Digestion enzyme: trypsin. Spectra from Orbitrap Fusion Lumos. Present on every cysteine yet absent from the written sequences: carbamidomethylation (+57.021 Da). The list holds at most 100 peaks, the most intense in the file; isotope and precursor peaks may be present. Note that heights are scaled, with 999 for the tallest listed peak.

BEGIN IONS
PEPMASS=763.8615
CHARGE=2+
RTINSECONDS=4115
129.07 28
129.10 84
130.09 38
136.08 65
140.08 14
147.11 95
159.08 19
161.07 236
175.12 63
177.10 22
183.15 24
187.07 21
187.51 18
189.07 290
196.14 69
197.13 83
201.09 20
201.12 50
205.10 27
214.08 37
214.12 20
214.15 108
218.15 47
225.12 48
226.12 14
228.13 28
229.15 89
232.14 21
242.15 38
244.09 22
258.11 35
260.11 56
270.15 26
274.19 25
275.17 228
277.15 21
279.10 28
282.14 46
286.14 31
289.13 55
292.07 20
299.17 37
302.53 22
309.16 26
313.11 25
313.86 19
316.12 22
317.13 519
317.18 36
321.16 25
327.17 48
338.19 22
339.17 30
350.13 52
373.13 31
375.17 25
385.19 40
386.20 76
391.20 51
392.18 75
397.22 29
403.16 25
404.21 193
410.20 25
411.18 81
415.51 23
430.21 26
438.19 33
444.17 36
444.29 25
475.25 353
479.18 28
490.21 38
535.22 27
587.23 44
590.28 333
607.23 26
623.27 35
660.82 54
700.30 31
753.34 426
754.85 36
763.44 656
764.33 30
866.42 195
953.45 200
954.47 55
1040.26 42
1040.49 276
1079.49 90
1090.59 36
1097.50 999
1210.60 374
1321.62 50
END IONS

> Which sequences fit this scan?
GMQIGSSLYDAEGAK (prob. 99%)

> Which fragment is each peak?
y1 (147.11) | y2 (218.15) | y3 (275.17) | y4 (404.21) | y5 (475.25) | y6 (590.28) | y7 (753.34) | y8 (866.42) | y9 (953.45) | y10 (1040.49) | y11 (1097.50) | y12 (1210.60) | b2 (189.07) | b3 (317.13) | b4 (430.21) | y1-H2O (129.10) | y1-NH3 (130.09) | y2-NH3 (201.12) | y4-H2O (386.20) | y11-H2O (1079.49) | y13-NH3 (1321.62) | y13-H2O²⁺ (660.82) | a2 (161.07) | a3 (289.13) | prec-H2O²⁺ (754.85) | internal-GA (129.07) | internal-DA-CO (159.08) | internal-DA (187.07) | internal-AE (201.09) | internal-QI-CO (214.15) | internal-QI (242.15) | internal-AEG (258.11) | internal-MQ (260.11) | internal-LY (277.15) | internal-YD (279.10) | internal-QIG (299.17) | internal-YDA (350.13) | internal-DAEG (373.13) | internal-LYD (392.18) | internal-YDAE (479.18) | Y immonium (136.08)

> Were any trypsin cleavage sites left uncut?
Missed sites: 0.

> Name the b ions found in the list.
b2, b3 and b4.

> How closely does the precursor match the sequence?
Against the calculated m/z of 763.8614, the error is +0.1 ppm.